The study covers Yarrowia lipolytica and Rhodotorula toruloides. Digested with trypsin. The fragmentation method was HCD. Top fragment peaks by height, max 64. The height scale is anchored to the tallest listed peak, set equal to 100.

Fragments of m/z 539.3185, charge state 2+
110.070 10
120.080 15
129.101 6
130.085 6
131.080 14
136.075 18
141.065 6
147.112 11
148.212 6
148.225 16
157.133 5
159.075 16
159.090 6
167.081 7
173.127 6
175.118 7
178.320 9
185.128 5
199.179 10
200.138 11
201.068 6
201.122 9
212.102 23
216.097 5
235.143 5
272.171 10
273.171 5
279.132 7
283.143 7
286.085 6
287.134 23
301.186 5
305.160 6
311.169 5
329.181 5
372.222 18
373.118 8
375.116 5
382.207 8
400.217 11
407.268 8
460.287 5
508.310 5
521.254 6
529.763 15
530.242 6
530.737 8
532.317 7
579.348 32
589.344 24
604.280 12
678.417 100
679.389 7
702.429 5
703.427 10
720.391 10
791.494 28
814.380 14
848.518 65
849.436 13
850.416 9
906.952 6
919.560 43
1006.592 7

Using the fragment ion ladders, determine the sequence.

From precursor m/z 539.3185 and charge 2+, the neutral mass comes to 1076.622 Da.

From the C-terminus, the y series, with water plus one proton (19.018) as its origin:
y1 147.112: +128.094 = K
y3 407.268: +260.156 = a gap that may be F + L/I (this step gives no order)
y4 508.310: +101.042 = T
y5 579.348: +71.038 = A
y6 678.417: +99.069 = V
y7 791.494: +113.077 = L/I
y8 848.518: +57.024 = G
y9 919.560: +71.042 = A
y10 1006.592: +87.032 = S
Taking the last y ion from MH+ leaves 71.04 = A

From the N-terminus, the b series, with one proton (1.007) as its origin:
b2 159.075: +158.068 = a gap that may be A + S, or G + T (this step gives no order)
b 287.134: +128.059 = a gap that may be Q, or A + G (this step gives no order)
b 400.217: +113.083 = L/I

These steps get as far as ASAGLVAT(260.156 Da)K, leaving the gaps open. Each L may be isoleucine.

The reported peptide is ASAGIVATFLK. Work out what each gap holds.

260.156 = FL (calculated 260.152)
Its calculated mass is 1076.623 Da, and the precursor gives 1076.622.

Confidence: 99%
Peak labels:
y1+: 147.112
y3+: 407.268
y4+: 508.310
y5+: 579.348
y6+: 678.417
y7+: 791.494
y8+: 848.518
y9+: 919.560
y9++: 460.287
y10+: 1006.592
b2+: 159.075
b4+: 287.134
b5+: 400.217
y1-H2O+: 129.101
y1-NH3+: 130.085
b2-H2O+: 141.065
b3-H2O+: 212.102
b5-H2O+: 382.207
a2+: 131.080
a5+: 372.222
int(SAG): 216.097
int(SAGI): 329.181
F immonium: 120.080